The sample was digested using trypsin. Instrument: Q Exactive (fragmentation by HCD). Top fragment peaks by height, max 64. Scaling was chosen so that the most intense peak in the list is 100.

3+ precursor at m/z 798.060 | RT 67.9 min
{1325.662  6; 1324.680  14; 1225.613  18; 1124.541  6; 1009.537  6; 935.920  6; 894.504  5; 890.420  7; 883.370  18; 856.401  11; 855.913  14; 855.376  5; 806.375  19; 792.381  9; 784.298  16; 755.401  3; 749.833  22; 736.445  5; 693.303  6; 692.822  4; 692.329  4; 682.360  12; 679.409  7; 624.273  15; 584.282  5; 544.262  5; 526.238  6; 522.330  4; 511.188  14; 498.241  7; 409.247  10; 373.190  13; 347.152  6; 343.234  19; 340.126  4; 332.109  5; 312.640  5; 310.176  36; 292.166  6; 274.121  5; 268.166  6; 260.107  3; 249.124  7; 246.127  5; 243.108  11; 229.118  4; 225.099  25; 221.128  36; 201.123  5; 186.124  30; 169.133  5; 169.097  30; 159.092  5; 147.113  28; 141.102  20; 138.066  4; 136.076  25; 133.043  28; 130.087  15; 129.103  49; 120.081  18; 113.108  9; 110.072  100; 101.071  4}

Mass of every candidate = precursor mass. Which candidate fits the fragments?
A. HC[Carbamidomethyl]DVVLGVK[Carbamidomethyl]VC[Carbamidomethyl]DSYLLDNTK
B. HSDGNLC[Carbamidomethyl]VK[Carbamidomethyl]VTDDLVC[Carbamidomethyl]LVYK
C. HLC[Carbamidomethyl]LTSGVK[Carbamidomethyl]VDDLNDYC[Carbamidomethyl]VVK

B, which is HSDGNLC[Carbamidomethyl]VK[Carbamidomethyl]VTDDLVC[Carbamidomethyl]LVYK. The counts of b and y ions that match are 1 for A, 22 for B and 1 for C.

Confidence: fairly high
Annotation:
* 110.072 = H immonium
* 129.103 = y(1)-H2O
* 130.087 = y(1)-NH3
* 133.043 = C(cam) immonium
* 136.076 = Y immonium
* 147.113 = y(1)
* 201.123 = internal VT
* 225.099 = b(2)
* 229.118 = internal DL
* 246.127 = internal LC[Carbamidomethyl]-CO
* 260.107 = internal C[Carbamidomethyl]V
* 274.121 = internal LC[Carbamidomethyl]
* 292.166 = y(2)-H2O
* 310.176 = y(2)
* 312.640 = b(6)++
* 332.109 = internal TDD
* 340.126 = b(3)
* 373.190 = internal LC[Carbamidomethyl]V
* 409.247 = y(3)
* 511.188 = b(5)
* 522.330 = y(4)
* 526.238 = b(9)-NH3++
* 584.282 = b(10)++
* 624.273 = b(6)
* 682.360 = y(5)
* 749.833 = b(13)++
* 755.401 = y(12)++
* 784.298 = b(7)
* 792.381 = p-NH3+++
* 806.375 = b(14)++
* 855.376 = a(8)
* 855.913 = b(15)++
* 883.370 = b(8)
* 894.504 = y(7)
* 935.920 = b(16)++
* 1009.537 = y(8)
* 1225.613 = y(10)
* 1324.680 = y(11)